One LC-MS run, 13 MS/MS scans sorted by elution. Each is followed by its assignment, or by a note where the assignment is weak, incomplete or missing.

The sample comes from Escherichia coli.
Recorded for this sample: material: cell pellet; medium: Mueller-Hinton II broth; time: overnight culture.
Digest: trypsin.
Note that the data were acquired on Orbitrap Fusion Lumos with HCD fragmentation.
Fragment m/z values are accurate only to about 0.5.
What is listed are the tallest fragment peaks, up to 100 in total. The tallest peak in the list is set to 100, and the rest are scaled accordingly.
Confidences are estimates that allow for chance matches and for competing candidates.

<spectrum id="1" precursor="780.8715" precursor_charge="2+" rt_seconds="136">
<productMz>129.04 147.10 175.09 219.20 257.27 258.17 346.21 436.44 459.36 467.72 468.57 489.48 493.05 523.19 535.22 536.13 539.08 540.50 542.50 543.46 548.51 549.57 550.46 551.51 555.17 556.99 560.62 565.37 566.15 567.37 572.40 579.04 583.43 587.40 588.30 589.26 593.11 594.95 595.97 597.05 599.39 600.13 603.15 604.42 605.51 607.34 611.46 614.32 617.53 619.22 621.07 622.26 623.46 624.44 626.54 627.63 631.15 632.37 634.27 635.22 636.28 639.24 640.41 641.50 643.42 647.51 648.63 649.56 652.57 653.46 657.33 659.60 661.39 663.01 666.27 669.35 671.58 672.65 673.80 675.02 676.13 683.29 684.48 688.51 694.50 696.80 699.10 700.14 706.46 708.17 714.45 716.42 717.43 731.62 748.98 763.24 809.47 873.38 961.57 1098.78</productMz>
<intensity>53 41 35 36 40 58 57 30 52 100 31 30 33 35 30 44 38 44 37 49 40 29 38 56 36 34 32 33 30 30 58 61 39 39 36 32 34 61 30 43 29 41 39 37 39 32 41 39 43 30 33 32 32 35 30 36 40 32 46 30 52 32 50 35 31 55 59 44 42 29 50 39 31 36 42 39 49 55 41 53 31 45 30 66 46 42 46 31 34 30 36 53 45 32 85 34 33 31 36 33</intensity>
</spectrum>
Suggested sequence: M[Oxidation]ADEHGTDKTIAQK
Estimated confidence: firm, 99%
Calculated mass: 1559.7250 Da
Share of listed intensity explained: 12%
Cleavages seen: 8 of 13
Taxon: Escherichia coli
Residues whose order the peaks leave open: M1-A2, D3-E4, T7-D8, K9-T10, A12-Q13
Peak identities: y6+ at 688.51; y3+ at 346.21; y4+ at 459.36; b6+ at 657.33; b5+ at 600.13; y1+ at 147.10; b2+ at 219.20; y9+ at 961.57; y10+ at 1098.78; b8+ at 873.38; b11-H2O++ at 599.39

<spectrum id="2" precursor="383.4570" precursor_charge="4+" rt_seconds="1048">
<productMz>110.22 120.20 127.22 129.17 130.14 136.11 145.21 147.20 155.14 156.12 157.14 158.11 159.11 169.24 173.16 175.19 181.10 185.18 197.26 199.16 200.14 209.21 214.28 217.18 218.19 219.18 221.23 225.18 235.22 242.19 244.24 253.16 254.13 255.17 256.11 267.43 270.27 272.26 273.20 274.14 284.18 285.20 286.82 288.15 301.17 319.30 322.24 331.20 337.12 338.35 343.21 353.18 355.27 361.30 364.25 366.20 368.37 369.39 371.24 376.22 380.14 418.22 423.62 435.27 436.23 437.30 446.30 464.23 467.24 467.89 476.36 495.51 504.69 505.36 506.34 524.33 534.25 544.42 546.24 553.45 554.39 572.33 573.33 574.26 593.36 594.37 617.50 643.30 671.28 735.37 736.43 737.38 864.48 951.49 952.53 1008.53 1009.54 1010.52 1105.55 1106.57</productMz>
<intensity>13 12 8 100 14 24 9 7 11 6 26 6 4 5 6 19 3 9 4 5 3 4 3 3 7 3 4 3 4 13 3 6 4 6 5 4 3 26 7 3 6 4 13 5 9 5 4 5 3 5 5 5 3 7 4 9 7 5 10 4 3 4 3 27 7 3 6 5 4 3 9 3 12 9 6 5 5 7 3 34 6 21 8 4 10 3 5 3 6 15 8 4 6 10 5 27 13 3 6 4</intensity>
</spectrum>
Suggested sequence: LALKPGSEYHYPR
Estimated confidence: firm, 99%
Calculated mass: 1529.7991 Da
Share of listed intensity explained: 43%
Cleavages seen: 10 of 12
Taxon: Escherichia coli
Residues whose order the peaks leave open: L1-A2, L3-K4
Peak identities: y9++ at 553.45; y8+ at 1008.53; y3+ at 435.27; a2+ or y1-H2O+ at 157.14; y2+ at 272.26; imm. Y at 136.11; y4+ at 572.33; y1+ at 175.19; y5+ at 735.37; y8+ M+1 at 1009.54; imm. H at 110.22; y4++ at 286.82; y8++ at 504.69; y7+ at 951.49; b10+++ at 366.20; b2+ at 185.18; y7++ at 476.36; y5+ M+1 at 736.43; y4+ M+1 at 573.33; y3+ M+1 at 436.23; y9+ at 1105.55; y2-NH3+ at 255.17; y6+ at 864.48; y7+ M+1 at 952.53; y3-NH3+ at 418.22; y9+ M+1 at 1106.57; a3+ at 270.27

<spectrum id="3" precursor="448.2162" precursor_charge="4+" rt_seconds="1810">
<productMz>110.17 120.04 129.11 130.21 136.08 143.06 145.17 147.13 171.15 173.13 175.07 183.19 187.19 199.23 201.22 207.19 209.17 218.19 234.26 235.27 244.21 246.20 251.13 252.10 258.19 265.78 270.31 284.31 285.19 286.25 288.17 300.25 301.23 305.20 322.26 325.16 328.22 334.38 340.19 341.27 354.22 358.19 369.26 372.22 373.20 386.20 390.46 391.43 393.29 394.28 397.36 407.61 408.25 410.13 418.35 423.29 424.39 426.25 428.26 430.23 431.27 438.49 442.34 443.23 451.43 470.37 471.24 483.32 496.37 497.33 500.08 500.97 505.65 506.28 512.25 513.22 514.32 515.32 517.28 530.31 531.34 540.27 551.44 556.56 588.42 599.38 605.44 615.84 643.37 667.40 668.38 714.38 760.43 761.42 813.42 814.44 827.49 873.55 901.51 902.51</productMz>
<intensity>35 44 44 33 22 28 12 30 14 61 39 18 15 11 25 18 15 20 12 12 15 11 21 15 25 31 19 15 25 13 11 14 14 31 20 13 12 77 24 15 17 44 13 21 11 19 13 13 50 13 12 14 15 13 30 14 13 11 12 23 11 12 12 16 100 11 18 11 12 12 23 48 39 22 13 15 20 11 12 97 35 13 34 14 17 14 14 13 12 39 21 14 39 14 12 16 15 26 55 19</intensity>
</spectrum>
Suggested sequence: SGLQDGMTVSFHHAFR
Estimated confidence: firm, 99%
Calculated mass: 1788.8366 Da
Share of listed intensity explained: 38%
Cleavages seen: 12 of 15
Taxon: Escherichia coli
Residues whose order the peaks leave open: S1-G2, D5-M7
Peak identities: y7++ at 451.43; y4+ at 530.31; y8+++ or y5++ at 334.38; y7+ at 901.51; y3+ at 393.29; y8++ at 500.97; imm. F at 120.04; y1+ at 175.07; y5+ at 667.40; y4+ M+1 at 531.34; imm. H at 110.17; y9++ at 551.44; y4++ at 265.78; b3+ at 258.19; y5+ M+1 at 668.38; y2+ at 322.26; y7+ M+1 at 902.51; b4+ at 386.20; y6+ at 814.44; y3+ M+1 at 394.28; b6-H2O+ at 540.27; b4-NH3+ at 369.26; b2+ at 145.17

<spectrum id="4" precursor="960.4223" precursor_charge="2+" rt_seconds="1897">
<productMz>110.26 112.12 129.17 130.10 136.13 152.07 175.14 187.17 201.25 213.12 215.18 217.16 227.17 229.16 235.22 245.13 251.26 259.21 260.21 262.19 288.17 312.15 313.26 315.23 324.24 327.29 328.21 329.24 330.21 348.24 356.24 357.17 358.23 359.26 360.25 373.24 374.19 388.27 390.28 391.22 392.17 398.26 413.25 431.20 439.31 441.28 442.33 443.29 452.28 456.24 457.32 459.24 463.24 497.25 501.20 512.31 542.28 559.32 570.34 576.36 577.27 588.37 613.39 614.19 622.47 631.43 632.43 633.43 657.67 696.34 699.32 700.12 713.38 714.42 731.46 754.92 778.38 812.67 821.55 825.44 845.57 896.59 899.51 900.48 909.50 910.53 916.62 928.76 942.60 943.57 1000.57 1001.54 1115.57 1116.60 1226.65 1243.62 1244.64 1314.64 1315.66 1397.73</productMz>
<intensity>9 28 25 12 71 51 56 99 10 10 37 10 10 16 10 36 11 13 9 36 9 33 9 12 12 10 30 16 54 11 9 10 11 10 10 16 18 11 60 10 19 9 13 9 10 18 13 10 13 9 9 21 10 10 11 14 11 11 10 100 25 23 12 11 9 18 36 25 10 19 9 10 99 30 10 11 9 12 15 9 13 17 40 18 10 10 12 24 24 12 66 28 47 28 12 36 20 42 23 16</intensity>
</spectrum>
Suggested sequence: TLDEM[Oxidation]AQDTWHWQSR
Estimated confidence: firm, 99%
Calculated mass: 1918.8268 Da
Share of listed intensity explained: 54%
Cleavages seen: 13 of 14
Taxon: Escherichia coli
Residues whose order the peaks leave open: T1-L2
Peak identities: y4+ at 576.36; a2+ at 187.17; y5+ at 713.38; y7+ at 1000.57; y3+ at 390.28; y1+ at 175.14; b3+ at 330.21; y8+ at 1115.57; y10+ at 1314.64; y6+ at 899.51; b2+ at 215.18; y2+ at 262.19; y2-NH3+ at 245.13; y9+ at 1243.62; b3-H2O+ at 312.15; y5+ M+1 at 714.42; y8+ M+1 at 1116.60; y7+ M+1 at 1001.54; y4+ M+1 at 577.27; y10+ M+1 at 1315.66; b5-H2O+ at 588.37; b4+ at 459.24; y9+ M+1 at 1244.64; y5-NH3+ at 696.34; b4-H2O+ at 441.28; y6+ M+1 at 900.48; y3-NH3+ at 373.24; y4-NH3+ at 559.32; y11++ at 731.46; y3+ M+1 at 391.22; imm. H at 110.26; y9++ at 622.47; a4+ at 431.20

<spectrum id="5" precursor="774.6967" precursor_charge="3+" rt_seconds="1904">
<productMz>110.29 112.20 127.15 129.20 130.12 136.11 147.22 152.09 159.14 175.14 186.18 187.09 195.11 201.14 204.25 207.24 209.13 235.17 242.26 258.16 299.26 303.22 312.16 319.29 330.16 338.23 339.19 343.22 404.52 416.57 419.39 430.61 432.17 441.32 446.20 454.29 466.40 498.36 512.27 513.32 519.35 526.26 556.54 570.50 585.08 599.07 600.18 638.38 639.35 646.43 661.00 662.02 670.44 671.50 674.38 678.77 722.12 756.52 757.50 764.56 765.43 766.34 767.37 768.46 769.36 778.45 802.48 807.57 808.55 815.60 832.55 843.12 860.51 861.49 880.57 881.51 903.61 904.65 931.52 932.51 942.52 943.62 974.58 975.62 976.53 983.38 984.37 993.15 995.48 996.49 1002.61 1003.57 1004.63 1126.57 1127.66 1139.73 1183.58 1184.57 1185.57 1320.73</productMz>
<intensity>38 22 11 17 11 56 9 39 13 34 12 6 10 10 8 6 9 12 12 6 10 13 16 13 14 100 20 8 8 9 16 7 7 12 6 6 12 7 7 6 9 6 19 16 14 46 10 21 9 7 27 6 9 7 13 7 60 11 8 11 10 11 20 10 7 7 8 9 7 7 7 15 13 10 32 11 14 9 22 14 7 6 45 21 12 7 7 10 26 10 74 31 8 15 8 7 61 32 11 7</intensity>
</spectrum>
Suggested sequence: VYRPSAWAAHGMDIEGQDYR
Estimated confidence: firm, 99%
Calculated mass: 2321.0647 Da
Share of listed intensity explained: 60%
Cleavages seen: 12 of 19
Taxon: Escherichia coli
Residues whose order the peaks leave open: V1-R3, P4-A6, W7-A8, G16-D18
Peak identities: y2+ at 338.23; b9+ at 1002.61; y10+ at 1183.58; b13++ at 722.12; imm. Y at 136.11; b11++ at 599.07; a9+ at 974.58; imm. H at 110.29; y1+ at 175.14; y10+ M+1 at 1184.57; y7+ at 880.57; b9+ M+1 at 1003.57; y11++ at 661.00; y8+ at 995.48; b8+ at 931.52; y5+ at 638.38; y6+ at 767.37; b10++ at 570.50; b3+ at 419.39; b15++ at 843.12; y9+ at 1126.57; b8+ M+1 at 932.51; b7+ or y15++ at 860.51; b6+ at 674.38; imm. W at 159.14; b8++ at 466.40; a2+ at 235.17; y7+ M+1 at 881.51; y6+ M+1 at 768.46; b18++ at 993.15; y8+ M+1 at 996.49; y5+ M+1 at 639.35; y9+ M+1 at 1127.66; b10+ at 1139.73; y11+ at 1320.73; a7+ at 832.55; b14++ at 778.45; a6+ at 646.43

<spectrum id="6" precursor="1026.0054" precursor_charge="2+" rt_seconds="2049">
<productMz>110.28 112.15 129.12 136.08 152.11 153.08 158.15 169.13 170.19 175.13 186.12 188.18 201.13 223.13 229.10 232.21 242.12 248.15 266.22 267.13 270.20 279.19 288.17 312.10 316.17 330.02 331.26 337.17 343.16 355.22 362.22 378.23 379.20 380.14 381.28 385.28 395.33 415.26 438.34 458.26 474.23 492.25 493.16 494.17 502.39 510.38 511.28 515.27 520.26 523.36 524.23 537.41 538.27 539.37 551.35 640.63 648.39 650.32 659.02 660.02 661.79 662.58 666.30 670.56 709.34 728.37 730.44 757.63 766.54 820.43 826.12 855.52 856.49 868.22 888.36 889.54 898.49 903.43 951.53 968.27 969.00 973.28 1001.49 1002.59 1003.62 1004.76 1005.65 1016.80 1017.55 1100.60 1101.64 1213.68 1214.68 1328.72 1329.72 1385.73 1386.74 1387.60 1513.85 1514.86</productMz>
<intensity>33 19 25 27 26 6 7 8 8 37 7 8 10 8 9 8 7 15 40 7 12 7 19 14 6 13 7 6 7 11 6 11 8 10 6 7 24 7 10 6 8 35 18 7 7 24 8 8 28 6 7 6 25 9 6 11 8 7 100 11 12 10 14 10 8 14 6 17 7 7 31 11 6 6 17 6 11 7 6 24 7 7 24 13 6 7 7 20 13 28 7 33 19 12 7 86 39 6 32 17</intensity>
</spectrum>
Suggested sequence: EGTLHKGDIVLC[Carbamidomethyl]GFEYGR
Estimated confidence: firm, 99%
Calculated mass: 2049.9942 Da
Share of listed intensity explained: 49%
Cleavages seen: 14 of 17
Taxon: Escherichia coli
Residues whose order the peaks leave open: E1-T3, G13-F14
Peak identities: y12+ at 1385.73; y12+ M+1 at 1386.74; y1+ at 175.13; imm. H at 110.28; y10+ at 1213.68; y13+ at 1513.85; y14++ at 826.12; b5-H2O+ at 520.26; y9+ at 1100.60; imm. Y at 136.08; b5+ at 538.27; y3+ at 395.33; a5+ at 510.38; y8+ at 1001.49; b3+ at 288.17; y10+ M+1 at 1214.68; y13+ M+1 at 1514.86; y13++ at 757.63; y7+ at 888.36; y6+ at 728.37; b6+ at 666.30; y8+ M+1 at 1002.59; b3-H2O+ at 270.20; y11+ at 1328.72; y3-NH3+ at 378.23; b5+ M+1 at 539.37; b6-H2O+ at 648.39; y2+ at 232.21; b2-H2O+ at 169.13; y1-NH3+ at 158.15; y4+ at 524.23; y9+ M+1 at 1101.64; b8-H2O+ at 820.43; y11+ M+1 at 1329.72; y7+ M+1 at 889.54; b9+ at 951.53

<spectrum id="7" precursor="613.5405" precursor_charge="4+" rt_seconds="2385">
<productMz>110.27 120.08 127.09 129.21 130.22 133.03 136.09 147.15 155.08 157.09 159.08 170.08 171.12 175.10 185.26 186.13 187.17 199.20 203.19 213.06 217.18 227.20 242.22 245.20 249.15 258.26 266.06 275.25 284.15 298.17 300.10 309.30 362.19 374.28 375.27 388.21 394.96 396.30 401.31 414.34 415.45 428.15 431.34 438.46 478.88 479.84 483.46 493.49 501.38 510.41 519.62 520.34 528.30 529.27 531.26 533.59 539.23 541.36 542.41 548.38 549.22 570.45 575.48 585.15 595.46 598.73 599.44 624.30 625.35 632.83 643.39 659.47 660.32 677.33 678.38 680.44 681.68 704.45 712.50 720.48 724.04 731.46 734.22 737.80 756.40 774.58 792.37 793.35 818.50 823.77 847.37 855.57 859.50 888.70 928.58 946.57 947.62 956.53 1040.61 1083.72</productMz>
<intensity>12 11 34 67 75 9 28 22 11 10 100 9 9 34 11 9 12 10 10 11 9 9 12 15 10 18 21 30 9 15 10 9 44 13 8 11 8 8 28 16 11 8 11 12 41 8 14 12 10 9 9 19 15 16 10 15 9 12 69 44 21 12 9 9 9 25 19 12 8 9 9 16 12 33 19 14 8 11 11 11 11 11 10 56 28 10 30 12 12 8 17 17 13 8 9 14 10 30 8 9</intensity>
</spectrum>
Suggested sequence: KTAIC[Carbamidomethyl]GTDVHIYNWDEWSQK
Estimated confidence: firm, 99%
Calculated mass: 2450.1325 Da
Share of listed intensity explained: 40%
Cleavages seen: 13 of 19
Taxon: Escherichia coli
Residues whose order the peaks leave open: K1-I4, C5-D8
Peak identities: imm. W at 159.08; b10++ at 542.41; y1-H2O+ at 129.21; b13++ at 737.80; y3+ at 362.19; y4+ at 548.38; y5+ at 677.33; y2+ at 275.25; y6+ at 792.37; imm. Y at 136.09; b11++ at 598.73; y1+ at 147.15; y4+ M+1 at 549.22; y5+ M+1 at 678.38; b8+ at 847.37; b4+ at 414.34; b9+ at 946.57; b12++ at 680.44; y6+ M+1 at 793.35; b9+ M+1 at 947.62; y4-NH3+ at 531.26; b3-NH3+ at 284.15; b4-H2O+ at 396.30

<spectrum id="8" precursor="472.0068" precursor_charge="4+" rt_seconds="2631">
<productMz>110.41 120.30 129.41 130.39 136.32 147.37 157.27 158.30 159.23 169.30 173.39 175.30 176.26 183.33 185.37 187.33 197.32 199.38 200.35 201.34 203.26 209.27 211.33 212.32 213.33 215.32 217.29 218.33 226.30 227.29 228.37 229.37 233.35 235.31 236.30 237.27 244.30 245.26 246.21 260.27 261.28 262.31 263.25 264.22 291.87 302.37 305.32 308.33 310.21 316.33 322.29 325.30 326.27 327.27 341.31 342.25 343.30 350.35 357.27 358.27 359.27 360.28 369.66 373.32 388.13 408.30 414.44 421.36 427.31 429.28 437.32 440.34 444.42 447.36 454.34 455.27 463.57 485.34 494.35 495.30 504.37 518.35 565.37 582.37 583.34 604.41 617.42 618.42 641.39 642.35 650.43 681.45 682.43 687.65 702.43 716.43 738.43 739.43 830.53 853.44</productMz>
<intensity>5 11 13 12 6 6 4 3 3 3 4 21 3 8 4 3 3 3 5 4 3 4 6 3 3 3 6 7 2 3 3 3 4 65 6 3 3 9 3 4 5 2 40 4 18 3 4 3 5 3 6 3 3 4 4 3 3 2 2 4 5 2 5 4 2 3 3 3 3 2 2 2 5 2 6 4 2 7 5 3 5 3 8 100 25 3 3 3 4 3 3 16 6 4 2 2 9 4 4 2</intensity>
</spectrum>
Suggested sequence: MAPLVHALAKDPFFEAK
Estimated confidence: firm, 99%
Calculated mass: 1883.9968 Da
Share of listed intensity explained: 11%
Cleavages seen: 4 of 16
Taxon: Escherichia coli
Residues whose order the peaks leave open: M1-A2, P3-D11, F13-E15, A16-K17
Peak identities: a2+ at 175.30; y1-H2O+ at 129.41; imm. F at 120.30; y6+ at 738.43; y2+ at 218.33; y6+ M+1 at 739.43; y5+ at 641.39; b2+ at 203.26

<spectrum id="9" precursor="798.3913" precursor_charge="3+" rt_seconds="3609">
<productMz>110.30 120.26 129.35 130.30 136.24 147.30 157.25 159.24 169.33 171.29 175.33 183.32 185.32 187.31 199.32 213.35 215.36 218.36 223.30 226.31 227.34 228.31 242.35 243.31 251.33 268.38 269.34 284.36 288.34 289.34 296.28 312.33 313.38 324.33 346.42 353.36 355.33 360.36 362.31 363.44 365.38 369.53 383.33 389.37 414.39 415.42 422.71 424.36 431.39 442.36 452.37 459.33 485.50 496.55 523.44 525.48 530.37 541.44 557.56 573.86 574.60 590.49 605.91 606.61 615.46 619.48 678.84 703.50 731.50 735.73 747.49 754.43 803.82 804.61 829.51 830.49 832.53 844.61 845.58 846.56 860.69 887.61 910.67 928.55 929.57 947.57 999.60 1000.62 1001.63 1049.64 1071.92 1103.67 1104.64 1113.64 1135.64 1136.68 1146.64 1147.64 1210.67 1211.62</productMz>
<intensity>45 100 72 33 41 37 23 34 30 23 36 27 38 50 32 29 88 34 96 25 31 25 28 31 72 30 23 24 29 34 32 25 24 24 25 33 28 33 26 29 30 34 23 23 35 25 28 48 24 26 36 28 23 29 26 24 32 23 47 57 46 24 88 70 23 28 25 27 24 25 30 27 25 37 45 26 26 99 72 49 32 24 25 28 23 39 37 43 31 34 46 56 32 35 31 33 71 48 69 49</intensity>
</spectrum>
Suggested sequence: ELAGVAGC[Carbamidomethyl]AVAIAPPEMYIDM[Oxidation]AK
Estimated confidence: fair, 80%
Runners-up: ELAGVAGC[Carbamidomethyl]AVAIAPPEM[Oxidation]YIDMAK - speculative, 15%
The site of the modification is ambiguous.
Taxon: Escherichia coli
Peak identities, taking the likeliest candidate: y10+ at 1210.67; y10+ M+1 at 1211.62; b9+ at 829.51; imm. Y at 136.24; b11+ at 999.60; y1+ at 147.30; y9+ at 1113.64; y2+ at 218.36; b2+ at 243.31; y3+ at 365.38; b10+ at 928.55; y3++ at 183.32; b9+ M+1 at 830.49; y7+ at 887.61; b6+ at 541.44

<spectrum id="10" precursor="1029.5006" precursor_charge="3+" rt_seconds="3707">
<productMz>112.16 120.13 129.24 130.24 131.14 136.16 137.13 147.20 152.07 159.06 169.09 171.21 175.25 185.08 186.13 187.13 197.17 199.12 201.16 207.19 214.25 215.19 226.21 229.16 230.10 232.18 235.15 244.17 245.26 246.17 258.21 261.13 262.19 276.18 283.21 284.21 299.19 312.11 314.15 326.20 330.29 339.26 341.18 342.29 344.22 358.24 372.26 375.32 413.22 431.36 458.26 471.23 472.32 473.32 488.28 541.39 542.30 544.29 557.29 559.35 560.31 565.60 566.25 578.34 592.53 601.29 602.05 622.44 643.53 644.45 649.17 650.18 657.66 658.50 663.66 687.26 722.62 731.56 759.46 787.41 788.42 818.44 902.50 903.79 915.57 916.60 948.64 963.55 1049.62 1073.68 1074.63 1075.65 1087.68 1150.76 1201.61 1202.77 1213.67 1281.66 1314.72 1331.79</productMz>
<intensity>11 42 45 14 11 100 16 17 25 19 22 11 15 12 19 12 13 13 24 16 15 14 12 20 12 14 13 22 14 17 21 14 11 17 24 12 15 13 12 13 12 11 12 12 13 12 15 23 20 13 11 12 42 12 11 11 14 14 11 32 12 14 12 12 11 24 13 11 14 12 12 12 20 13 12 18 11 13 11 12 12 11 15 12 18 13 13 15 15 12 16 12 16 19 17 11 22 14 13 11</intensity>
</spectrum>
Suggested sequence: APGRYELQGDNIFMNVMTFNTQSPVEK
Estimated confidence: firm, 99%
Calculated mass: 3085.4637 Da
Share of listed intensity explained: 42%
Cleavages seen: 18 of 26
Taxon: Escherichia coli
Residues whose order the peaks leave open: A1-P2, R4-L7, G9-D10, M14-V16, M17-T18
Peak identities: imm. Y at 136.16; y1-H2O+ at 129.24; imm. F at 120.13; y4+ at 472.32; y5+ at 559.35; b11++ at 601.29; y3+ at 375.32; b2+ at 169.09; y2-H2O+ at 258.21; y20++ or y10+ at 1150.76; b8+ at 915.57; y6+ at 687.26; y1+ at 147.20; y2+ at 276.18; b11+ at 1201.61; y9+ at 1049.62; y8+ at 902.50; y11+ at 1281.66; b10++ at 544.29; y5-NH3+ at 542.30; b8+ M+1 at 916.60; b12+ at 1314.72; b13++ at 731.56; y7+ at 788.42; b7+ at 787.41; y5+ M+1 at 560.31; y3-NH3+ at 358.24; y4+ M+1 at 473.32; b3+ at 226.21; b11+ M+1 at 1202.77; y5-H2O+ at 541.39; a7+ at 759.46; b8++ at 458.26

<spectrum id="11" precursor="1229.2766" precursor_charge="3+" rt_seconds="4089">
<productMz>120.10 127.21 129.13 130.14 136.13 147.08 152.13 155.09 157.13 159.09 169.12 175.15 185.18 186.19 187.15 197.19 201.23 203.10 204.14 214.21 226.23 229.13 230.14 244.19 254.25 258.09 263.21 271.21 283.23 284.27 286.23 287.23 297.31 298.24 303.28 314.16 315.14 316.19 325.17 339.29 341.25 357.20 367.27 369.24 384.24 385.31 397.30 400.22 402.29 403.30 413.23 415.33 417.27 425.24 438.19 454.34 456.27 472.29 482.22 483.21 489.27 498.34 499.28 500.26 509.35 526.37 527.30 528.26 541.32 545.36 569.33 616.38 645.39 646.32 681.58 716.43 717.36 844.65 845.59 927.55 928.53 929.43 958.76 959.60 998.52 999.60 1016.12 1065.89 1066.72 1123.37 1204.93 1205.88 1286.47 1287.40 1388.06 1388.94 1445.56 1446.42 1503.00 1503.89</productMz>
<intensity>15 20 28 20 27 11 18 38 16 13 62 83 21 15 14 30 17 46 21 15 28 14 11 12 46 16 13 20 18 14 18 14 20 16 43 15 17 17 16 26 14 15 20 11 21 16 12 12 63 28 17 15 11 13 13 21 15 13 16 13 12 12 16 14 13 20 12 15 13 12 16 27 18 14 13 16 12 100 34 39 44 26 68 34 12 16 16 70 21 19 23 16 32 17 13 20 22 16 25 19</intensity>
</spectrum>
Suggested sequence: MAIGPVIDNGFYYDVDLDRTLTQEDVEALEKR
Estimated confidence: firm, 99%
Calculated mass: 3684.7981 Da
Share of listed intensity explained: 34%
Cleavages seen: 16 of 31
Taxon: Escherichia coli
Residues whose order the peaks leave open: M1-A2, G4-V6, N9-F11, L17-E24, D25-E27, L29-E30
Peak identities: y7+ or y14++ at 844.65; y1+ at 175.15; y18++ at 1065.89; y16++ at 958.76; b2+ at 203.10; y2+ at 303.28; y8+ at 959.60; y21++ at 1286.47; imm. Y at 136.13; y5+ at 616.38; y25++ at 1503.00; y20++ at 1204.93; y24++ at 1445.56; y19++ at 1123.37; y2++ at 152.13; y2-NH3+ at 286.23; b3+ at 316.19; y17++ at 1016.12; b6+ at 569.33; y1-H2O+ at 157.13; imm. F at 120.10; a6+ at 541.32; y4+ at 545.36

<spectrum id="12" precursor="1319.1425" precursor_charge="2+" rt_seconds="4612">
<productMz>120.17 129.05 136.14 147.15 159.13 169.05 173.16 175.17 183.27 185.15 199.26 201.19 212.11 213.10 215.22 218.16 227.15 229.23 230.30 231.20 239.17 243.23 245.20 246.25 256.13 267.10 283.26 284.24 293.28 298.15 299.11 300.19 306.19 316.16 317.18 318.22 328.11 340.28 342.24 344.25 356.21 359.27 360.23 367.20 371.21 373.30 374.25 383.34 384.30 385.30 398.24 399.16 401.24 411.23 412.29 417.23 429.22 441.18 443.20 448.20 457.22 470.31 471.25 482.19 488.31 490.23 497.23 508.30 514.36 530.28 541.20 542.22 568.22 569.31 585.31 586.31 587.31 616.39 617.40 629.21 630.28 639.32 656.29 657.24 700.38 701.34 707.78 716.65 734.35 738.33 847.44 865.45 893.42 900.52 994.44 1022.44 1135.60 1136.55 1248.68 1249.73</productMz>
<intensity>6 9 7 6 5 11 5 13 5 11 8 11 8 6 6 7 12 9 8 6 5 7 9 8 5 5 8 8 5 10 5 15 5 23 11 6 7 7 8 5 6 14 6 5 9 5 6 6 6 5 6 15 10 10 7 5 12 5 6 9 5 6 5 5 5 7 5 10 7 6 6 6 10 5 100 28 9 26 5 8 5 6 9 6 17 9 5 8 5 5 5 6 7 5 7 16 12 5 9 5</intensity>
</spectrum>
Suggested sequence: SAAYDFTHELLTTLEVDDPAMVAK
Estimated confidence: firm, 99%
Calculated mass: 2636.2680 Da
Share of listed intensity explained: 23%
Cleavages seen: 10 of 23
Taxon: Escherichia coli
Residues whose order the peaks leave open: S1-A2, A3-D5, F6-H8, T12-D18, P19-A20, M21-V22
Peak identities: y6+ at 616.39; b9+ at 1022.44; y3-NH3+ at 300.19; b10+ at 1135.60; y2-NH3+ at 201.19; b5+ at 508.30; y1-H2O+ at 129.05; y4+ at 448.20; b11+ at 1248.68; b3-H2O+ at 212.11; imm. Y at 136.14; y2+ at 218.16; b5-H2O+ at 490.23; b8+ at 893.42; a9+ at 994.44; y1+ at 147.15; imm. F at 120.17; a8+ at 865.45; b11+ M+1 at 1249.73; b2+ at 159.13; b10+ M+1 at 1136.55; y6+ M+1 at 617.40; b7-H2O+ at 738.33

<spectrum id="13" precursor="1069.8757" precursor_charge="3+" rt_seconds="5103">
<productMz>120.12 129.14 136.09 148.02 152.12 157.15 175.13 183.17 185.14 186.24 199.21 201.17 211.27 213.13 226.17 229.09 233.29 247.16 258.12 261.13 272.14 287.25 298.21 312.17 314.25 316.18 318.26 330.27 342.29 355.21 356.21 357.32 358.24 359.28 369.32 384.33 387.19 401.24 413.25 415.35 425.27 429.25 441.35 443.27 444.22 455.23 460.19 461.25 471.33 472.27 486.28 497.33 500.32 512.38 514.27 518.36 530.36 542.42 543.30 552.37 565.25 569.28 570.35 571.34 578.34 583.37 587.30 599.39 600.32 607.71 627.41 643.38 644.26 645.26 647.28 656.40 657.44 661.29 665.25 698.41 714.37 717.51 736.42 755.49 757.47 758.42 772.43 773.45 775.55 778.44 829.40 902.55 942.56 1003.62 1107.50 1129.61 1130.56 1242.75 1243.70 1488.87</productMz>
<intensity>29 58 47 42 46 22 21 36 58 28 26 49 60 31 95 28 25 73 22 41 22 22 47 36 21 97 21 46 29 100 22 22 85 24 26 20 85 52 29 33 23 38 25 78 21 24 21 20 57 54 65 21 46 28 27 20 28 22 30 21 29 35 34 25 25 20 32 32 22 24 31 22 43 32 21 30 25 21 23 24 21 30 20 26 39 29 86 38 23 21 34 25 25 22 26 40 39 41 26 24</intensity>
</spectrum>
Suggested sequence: LSDIAPTMLSLM[Oxidation]GMEIPQEMTGKPLFIVE
Estimated confidence: tentative, 60%
Runners-up: LSDIAPTMLSLMGM[Oxidation]EIPQEMTGKPLFIVE - speculative, 20%; LSDIAPTMLSLMGMEIPQEM[Oxidation]TGKPLFIVE - speculative, 5%
The site of the modification is ambiguous.
Taxon: Escherichia coli
Peak identities, taking the likeliest candidate: b3+ at 316.18; y2+ at 247.16; b2+ at 201.17; b3-H2O+ at 298.21; b5+ at 500.32; y1+ at 148.02; b4+ at 429.25; b2-H2O+ at 183.17; b8+ at 829.40; y6+ at 717.51; imm. F at 120.12; y3-H2O+ at 342.29; y8+ at 902.55; b9+ at 942.56; y13+ at 1488.87; b7+ at 698.41; y9+ at 1003.62